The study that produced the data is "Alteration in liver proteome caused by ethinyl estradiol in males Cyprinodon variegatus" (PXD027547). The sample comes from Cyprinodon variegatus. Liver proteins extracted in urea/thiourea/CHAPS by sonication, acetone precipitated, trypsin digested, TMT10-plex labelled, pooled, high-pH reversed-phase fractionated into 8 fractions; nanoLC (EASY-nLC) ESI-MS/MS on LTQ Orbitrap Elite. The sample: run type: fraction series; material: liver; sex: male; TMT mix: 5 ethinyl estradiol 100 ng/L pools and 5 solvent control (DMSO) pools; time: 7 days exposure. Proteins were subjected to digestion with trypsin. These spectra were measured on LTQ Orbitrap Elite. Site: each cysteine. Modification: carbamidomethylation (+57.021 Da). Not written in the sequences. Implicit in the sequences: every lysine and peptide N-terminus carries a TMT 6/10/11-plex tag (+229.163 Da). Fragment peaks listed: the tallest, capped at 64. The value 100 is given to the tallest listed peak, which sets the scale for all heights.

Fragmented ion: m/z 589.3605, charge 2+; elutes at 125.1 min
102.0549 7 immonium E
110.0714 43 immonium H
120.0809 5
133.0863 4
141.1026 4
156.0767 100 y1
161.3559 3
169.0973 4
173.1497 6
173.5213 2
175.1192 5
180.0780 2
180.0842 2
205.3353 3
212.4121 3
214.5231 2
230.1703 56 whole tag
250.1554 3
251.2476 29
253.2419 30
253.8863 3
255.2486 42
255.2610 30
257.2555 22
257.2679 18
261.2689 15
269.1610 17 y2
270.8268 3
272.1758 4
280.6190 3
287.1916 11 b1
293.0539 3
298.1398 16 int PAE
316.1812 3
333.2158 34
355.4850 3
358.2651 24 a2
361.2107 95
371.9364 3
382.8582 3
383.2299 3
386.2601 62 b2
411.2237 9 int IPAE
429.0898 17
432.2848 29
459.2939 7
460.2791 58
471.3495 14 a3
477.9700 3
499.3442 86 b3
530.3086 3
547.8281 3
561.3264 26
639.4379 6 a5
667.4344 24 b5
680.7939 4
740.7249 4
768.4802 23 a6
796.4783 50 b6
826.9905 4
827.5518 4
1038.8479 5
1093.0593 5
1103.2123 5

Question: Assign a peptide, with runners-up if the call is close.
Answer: GVIPAELLH (very strong)